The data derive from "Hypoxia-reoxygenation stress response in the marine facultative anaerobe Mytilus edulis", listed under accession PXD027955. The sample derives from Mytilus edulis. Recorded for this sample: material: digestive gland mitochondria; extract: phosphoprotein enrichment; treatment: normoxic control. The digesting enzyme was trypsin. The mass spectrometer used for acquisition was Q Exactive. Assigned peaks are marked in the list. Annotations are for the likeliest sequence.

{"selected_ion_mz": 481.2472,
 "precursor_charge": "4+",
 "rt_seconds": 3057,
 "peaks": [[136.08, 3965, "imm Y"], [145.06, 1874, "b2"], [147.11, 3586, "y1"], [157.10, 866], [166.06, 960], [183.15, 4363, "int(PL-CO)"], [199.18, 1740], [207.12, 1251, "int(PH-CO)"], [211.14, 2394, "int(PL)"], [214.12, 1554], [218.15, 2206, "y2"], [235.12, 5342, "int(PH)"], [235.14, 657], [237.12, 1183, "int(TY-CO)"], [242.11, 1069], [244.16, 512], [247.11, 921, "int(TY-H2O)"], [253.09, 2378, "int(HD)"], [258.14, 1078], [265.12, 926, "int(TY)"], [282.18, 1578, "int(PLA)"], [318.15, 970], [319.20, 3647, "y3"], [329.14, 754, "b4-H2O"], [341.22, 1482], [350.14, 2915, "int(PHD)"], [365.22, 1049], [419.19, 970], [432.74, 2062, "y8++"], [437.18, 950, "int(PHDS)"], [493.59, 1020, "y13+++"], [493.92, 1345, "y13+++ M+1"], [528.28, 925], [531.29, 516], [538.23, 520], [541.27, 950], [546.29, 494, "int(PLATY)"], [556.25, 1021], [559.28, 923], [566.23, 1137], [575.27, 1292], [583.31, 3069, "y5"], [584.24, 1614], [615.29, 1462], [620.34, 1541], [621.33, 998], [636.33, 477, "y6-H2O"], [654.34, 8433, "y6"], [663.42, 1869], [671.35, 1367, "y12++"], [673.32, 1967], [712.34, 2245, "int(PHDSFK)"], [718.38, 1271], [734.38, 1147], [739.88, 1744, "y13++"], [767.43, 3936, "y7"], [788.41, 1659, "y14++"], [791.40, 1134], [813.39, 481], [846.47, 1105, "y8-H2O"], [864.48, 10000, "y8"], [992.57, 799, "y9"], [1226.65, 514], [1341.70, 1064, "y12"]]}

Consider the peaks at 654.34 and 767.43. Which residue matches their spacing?
The spacing of 113.09 matches leucine or isoleucine (L/I), whose residue mass is 113.08.

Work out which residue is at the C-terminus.
Lysine, written K.

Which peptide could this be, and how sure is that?
- SGTTPHDSFKPLATYTAK (prob. 0.99)

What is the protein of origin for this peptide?
Uncharacterized protein (MEDL_20850, A0A8S3RHM0), residues 141 to 158; number of other genes with the same peptide: 1.